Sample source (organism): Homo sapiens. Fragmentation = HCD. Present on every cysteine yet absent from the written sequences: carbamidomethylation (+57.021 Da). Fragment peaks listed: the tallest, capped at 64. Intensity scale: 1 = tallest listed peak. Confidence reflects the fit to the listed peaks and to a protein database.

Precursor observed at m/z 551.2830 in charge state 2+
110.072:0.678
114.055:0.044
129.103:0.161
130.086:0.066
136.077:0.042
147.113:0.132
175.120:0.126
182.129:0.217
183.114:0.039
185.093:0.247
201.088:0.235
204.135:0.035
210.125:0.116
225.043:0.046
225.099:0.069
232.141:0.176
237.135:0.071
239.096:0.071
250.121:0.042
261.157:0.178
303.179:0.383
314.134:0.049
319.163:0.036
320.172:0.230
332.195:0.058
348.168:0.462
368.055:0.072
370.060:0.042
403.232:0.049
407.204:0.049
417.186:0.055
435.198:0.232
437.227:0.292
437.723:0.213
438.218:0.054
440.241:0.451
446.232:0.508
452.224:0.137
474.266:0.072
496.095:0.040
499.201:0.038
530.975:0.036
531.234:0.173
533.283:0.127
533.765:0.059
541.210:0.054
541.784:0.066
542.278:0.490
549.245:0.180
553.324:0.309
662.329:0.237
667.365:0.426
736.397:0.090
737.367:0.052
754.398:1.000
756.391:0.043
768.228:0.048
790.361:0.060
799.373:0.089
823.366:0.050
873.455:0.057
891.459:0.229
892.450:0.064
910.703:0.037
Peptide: [Gln->pyro-Glu]-QVHSNLHAGR
Conf.: 0.99
Modifications: cyclisation to pyroglutamate on the N-terminus | Elemental formula: C46H72N18O14 | Precursor mass error: +3.5 ppm | Explained intensity: 71% | Bonds covered: 8 of 9 | Species: Homo sapiens
Fragment matches:
175.120	y1
232.141	y2
303.179	y3
440.241	y4
553.324	y5
667.365	y6
754.398	y7
891.459	y8
446.232	y8^2+
348.168	b3
435.198	b4
549.245	b5
662.329	b6
737.367	y7-17
873.455	y8-18
437.227	y8-18^2+
437.723	y8-17^2+
417.186	b4-18
531.234	b5-18
183.114	a2
320.172	a3
407.204	a4
542.278	parent-18^2+
225.099	int(HS)
237.135	int(VH)
452.224	int(HSNL)
110.072	imm(H)